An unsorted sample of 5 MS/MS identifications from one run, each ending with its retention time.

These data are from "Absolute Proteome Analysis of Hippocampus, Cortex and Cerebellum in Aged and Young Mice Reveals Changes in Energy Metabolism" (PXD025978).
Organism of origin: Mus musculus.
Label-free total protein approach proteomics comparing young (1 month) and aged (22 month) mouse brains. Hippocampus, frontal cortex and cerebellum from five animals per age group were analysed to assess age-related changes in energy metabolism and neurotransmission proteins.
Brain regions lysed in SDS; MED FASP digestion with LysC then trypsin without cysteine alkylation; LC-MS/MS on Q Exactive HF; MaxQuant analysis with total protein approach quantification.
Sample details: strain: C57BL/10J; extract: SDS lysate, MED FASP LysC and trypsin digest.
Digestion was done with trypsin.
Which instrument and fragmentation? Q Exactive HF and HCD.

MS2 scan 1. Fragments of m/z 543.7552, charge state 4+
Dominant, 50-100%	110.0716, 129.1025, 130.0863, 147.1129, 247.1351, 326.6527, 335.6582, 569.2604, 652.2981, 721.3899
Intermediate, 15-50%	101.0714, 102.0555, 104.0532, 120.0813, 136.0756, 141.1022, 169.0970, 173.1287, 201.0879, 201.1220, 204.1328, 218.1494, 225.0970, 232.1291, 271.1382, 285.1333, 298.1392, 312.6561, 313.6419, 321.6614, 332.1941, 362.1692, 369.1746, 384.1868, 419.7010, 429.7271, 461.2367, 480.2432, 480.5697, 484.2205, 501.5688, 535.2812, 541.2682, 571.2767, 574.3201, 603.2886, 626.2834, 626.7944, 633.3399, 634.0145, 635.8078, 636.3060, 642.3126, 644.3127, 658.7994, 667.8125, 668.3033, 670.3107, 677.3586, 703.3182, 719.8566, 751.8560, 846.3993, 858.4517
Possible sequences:
1. SHRGMTPAEAEM(+15.99)HFLENAK (confidence 99%)
Ions assigned: imm E (102.0555), imm M (104.0532), imm H (110.0716), imm F (120.0813), y1-H2O (129.1025), y1-NH3 (130.0863), internal PA-CO (141.1022), y1 (147.1129), internal PA (169.0970), internal AE (201.0879), y2-NH3 (201.1220), y2 (218.1494), b2 (225.0970), b5^2 (285.1333), internal PAE (298.1392), b6-H2O^2 (326.6527), y3 (332.1941), b6^2 (335.6582), internal PAEA (369.1746), b7^2 (384.1868), b8^2 (419.7010), y7^2 (429.7271), y4 (461.2367), b9^2 (484.2205), y13^3 (501.5688), a5 (541.2682), b5 (569.2604), y5 (574.3201), y10^2 (603.2886), y11-CH4SO^2 (635.8078), y11-CH4SO^2 iso1 (636.3060), a6 (642.3126), b17^3 (652.2981), y11-H2O^2 (658.7994), y11^2 (667.8125), b6 (670.3107), y12^2 (703.3182), y13-CH4SO^2 (719.8566), y6 (721.3899), y13^2 (751.8560), y7 (858.4517)
Recorded at 50.0 min

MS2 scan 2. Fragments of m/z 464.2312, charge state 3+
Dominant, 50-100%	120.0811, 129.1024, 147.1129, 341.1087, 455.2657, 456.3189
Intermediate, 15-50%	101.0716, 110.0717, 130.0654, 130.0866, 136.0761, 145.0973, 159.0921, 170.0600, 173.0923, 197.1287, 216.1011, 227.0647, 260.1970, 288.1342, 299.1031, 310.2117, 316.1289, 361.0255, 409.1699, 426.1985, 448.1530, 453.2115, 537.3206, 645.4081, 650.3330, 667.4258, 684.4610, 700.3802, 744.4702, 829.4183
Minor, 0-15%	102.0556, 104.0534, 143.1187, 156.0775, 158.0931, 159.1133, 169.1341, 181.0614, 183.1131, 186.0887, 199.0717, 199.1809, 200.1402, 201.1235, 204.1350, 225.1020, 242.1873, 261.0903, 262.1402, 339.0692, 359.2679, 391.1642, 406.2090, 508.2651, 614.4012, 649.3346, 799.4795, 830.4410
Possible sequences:
1. NNFSVEYSFRK (confidence 99%)
Ions assigned: imm E (102.0556), imm F (120.0811), y1-H2O (129.1024), y1-NH3 (130.0866), imm Y (136.0761), y1 (147.1129), y6-H2O^2 (406.2090), y8^2 (508.2651), y4 (537.3206), y5 (700.3802), y6 (829.4183)
Recorded at 54.3 min

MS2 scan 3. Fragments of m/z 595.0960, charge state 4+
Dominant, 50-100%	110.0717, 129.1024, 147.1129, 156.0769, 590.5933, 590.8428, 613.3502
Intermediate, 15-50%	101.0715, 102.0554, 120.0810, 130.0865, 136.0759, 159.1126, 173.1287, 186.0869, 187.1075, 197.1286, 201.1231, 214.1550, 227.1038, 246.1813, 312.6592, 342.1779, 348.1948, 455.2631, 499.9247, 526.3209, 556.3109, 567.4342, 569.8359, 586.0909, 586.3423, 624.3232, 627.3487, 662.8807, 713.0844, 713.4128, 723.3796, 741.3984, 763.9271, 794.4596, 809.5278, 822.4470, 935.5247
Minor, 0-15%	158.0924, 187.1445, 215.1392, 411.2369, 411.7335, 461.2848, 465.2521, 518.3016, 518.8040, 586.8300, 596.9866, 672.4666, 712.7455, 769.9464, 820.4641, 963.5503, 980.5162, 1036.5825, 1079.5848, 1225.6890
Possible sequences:
1. QLENRVVLTVSSGGQHTVLLVK (confidence 99%)
Ions assigned: a1 (101.0715), imm E (102.0554), imm H (110.0717), y1-H2O (129.1024), y1-NH3 (130.0865), y1 (147.1129), internal GQ-CO (158.0924), internal VS-CO (159.1126), internal TV-CO (173.1287), internal GQ (186.0869), internal VS (187.1075), internal LT-CO (187.1445), internal LT-H2O (197.1286), internal TV (201.1231), a2 (214.1550), internal LT (215.1392), y2 (246.1813), b5-NH3^2 (312.6592), b7-H2O^2 (411.2369), b7-NH3^2 (411.7335), b9-H2O^2 (518.3016), b9-H2O^2 iso1 (518.8040), y10^2 (526.3209), y11^2 (569.8359), prec-H2O^4 (590.5933), prec-NH3^4 (590.8428), y12^2 (613.3502), y13^2 (662.8807), y6 (672.4666), y20^3 (712.7455), y20^3 iso1 (713.0844), y14^2 (713.4128), b6-NH3 (723.3796), y15^2 (769.9464), y7 (809.5278), b7-NH3 (822.4470), b8-NH3 (935.5247), b9-NH3 (1036.5825), y12 (1225.6890)
Recorded at 74.2 min

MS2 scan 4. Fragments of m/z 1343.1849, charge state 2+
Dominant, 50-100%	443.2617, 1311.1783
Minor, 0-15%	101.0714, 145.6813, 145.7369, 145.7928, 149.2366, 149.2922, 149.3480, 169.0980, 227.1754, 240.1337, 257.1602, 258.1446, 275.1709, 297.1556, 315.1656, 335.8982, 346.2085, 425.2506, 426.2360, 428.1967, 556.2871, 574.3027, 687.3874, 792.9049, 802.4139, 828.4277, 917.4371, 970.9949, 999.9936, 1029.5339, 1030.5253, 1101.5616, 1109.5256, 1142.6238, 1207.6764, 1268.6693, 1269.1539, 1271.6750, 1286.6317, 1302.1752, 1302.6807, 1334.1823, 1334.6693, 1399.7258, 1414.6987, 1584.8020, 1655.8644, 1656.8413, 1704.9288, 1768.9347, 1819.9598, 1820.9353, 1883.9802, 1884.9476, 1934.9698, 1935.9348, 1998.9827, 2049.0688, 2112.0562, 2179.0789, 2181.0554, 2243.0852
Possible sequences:
1. LLIEM(+15.99)EQRLEQGQAIDDLMPAQK (confidence 99%)
Ions assigned: imm Q (101.0714), internal PA (169.0980), b2 (227.1754), y2-H2O (257.1602), y2-NH3 (258.1446), y2 (275.1709), internal PAQ (297.1556), y3 (346.2085), y4-H2O (425.2506), y4-NH3 (426.2360), internal MPAQ (428.1967), y4 (443.2617), y5 (574.3027), y6 (687.3874), b13^2 (792.9049), y7 (802.4139), b14^2 (828.4277), y8 (917.4371), y17^2 (970.9949), b17^2 (999.9936), b8 (1029.5339), y9 (1030.5253), y10 (1101.5616), b9 (1142.6238), b10-CH4SO (1207.6764), b10 (1271.6750), y12 (1286.6317), prec-CH4SO^2 (1311.1783), prec-H2O^2 (1334.1823), prec-NH3^2 (1334.6693), b11 (1399.7258), y13 (1414.6987), b13 (1584.8020), y15 (1656.8413), b15-CH4SO (1704.9288), b15 (1768.9347), b16-CH4SO (1819.9598), b17-CH4SO (1934.9698), b17 (1998.9827), b18 (2112.0562), b19 (2243.0852)
Recorded at 87.9 min

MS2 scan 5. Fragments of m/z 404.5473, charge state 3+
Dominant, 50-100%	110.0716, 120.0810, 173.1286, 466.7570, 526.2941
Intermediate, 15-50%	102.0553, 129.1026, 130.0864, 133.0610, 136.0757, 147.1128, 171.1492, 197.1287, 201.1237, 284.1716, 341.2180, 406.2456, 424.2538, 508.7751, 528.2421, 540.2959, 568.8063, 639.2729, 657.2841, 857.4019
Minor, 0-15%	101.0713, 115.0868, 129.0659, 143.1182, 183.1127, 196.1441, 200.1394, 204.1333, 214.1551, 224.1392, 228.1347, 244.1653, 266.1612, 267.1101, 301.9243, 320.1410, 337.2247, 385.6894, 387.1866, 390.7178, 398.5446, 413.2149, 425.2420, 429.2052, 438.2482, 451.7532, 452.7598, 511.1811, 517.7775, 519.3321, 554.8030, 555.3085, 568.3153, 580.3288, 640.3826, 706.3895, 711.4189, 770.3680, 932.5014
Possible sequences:
1. QLISLEDEHK (confidence 99%)
Ions assigned: a1 (101.0713), imm E (102.0553), imm H (110.0716), y1-H2O (129.1026), y1-NH3 (130.0864), y1 (147.1128), a2 (214.1551), b2-H2O (224.1392), y2-H2O (266.1612), y2 (284.1716), y5-H2O^2 (320.1410), b3-H2O (337.2247), y6^2 (385.6894), prec-H2O^3 (398.5446), y3 (413.2149), b4-H2O (424.2538), b4-NH3 (425.2420), y7^2 (429.2052), internal EDEH (511.1811), y4 (528.2421), y5-H2O (639.2729), y5 (657.2841), y6 (770.3680), y7 (857.4019)
Recorded at 45.7 min